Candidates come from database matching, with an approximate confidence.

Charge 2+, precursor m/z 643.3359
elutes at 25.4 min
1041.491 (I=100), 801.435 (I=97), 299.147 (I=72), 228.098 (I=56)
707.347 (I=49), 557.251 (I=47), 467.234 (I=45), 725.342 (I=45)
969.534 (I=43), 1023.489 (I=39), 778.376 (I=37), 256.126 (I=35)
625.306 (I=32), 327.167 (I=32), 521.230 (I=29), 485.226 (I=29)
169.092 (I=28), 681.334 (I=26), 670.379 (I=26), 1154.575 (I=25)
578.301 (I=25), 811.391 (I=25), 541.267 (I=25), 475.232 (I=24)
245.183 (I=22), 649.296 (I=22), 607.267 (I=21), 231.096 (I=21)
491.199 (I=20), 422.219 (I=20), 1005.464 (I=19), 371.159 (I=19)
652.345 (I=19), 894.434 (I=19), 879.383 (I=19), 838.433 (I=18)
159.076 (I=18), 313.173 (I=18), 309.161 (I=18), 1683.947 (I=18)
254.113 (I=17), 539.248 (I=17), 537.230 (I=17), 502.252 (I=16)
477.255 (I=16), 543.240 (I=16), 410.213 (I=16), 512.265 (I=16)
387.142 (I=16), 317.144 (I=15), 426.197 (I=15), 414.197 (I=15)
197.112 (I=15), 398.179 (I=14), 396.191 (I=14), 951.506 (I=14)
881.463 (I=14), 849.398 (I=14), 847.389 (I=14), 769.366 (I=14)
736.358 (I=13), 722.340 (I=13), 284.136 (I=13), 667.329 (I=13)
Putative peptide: SASAPAPASATEIL
ID confidence: 99%
Modifications: none; Calculated mass: 1284.6561 Da; Precursor error: +0.9 ppm; Bonds covered: 7 of 13; From protein: Integral membrane protein 2C (ITM2C, Q9NQX7); Position in protein: 22-35; Observed mass: 1284.657 Da; Order taken from the database: S1-A2, S3-A4, P7-A10, T11-E12
Peak labels: b2 = 159.076, b3-H2O = 228.098, y2 = 245.183, int SAP = 256.126, b4 = 317.144, int ASAP = 327.167, b5-H2O = 396.191, b5 = 414.197, b6-H2O = 467.234, b6 = 485.226, int PASATE = 557.251, b9-H2O = 722.340, y8 = 801.435, b10 = 811.391, b11-H2O = 894.434, y10-H2O = 951.506, y10 = 969.534, b12-H2O = 1023.489, b12 = 1041.491, b13 = 1154.575

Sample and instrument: The biological source of the sample is Homo sapiens. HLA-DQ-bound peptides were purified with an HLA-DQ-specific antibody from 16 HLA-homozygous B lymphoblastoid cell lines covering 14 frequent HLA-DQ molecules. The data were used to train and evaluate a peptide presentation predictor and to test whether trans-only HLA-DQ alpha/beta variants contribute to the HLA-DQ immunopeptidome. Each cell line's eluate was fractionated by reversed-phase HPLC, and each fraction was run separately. Conditions of this sample: run type: fraction series; strain: IHW09043; material: HLA-homozygous B lymphoblastoid cells; medium: RPMI with 15% fetal bovine serum and sodium pyruvate; extract: HLA-DQ-bound peptides (SPVL3 antibody affinity eluate); fraction: RP-HPLC fraction 20. The peptides under study were measured in the absence of a protease digestion step. The instrument in this experiment was TripleTOF 5600.